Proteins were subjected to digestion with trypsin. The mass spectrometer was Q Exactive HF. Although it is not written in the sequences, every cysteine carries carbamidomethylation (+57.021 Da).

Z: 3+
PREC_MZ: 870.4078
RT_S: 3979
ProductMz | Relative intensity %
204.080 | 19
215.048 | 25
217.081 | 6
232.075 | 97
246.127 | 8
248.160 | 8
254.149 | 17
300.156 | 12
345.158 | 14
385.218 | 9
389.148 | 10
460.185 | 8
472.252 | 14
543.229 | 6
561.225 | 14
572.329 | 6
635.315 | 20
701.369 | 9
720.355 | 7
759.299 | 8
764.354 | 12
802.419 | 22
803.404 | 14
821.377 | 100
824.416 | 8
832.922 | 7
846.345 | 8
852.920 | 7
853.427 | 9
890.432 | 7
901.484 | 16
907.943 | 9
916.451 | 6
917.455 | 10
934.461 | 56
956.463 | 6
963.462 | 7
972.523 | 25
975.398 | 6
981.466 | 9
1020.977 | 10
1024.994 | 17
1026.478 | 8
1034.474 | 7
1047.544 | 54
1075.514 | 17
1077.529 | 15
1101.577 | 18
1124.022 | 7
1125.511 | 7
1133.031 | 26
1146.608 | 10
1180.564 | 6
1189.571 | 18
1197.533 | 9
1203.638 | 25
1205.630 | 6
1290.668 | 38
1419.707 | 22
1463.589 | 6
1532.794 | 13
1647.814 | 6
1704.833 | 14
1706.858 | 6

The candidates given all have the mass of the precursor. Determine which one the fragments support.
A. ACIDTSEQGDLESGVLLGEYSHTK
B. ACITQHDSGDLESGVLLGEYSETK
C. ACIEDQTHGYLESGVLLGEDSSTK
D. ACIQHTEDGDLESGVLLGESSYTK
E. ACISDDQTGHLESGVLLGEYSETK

The answer is A. How many b and y ions does each candidate match? 27 for A, 6 for B, 5 for C, 5 for D and 6 for E.

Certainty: very strong, 99%
Peaks accounted for:
204.080 a2
217.081 internal-DT
232.075 b2
248.160 y2
300.156 internal-LGE
345.158 b3
385.218 y3
389.148 internal-CID
460.185 b4
472.252 y4
561.225 b5
635.315 y5
759.299 b7-H2O
764.354 y6
821.377 y7
824.416 y15²⁺
852.920 y16²⁺
853.427 y16²⁺ M+1
907.943 y17-H2O²⁺
916.451 y8-H2O
934.461 y8
981.466 y18²⁺
1024.994 y19²⁺
1047.544 y9
1075.514 y20²⁺
1124.022 y21-H2O²⁺
1133.031 y21²⁺
1146.608 y10
1180.564 y22-H2O²⁺
1189.571 y22²⁺
1203.638 y11
1290.668 y12
1419.707 y13
1463.589 b14
1532.794 y14
1647.814 y15
1704.833 y16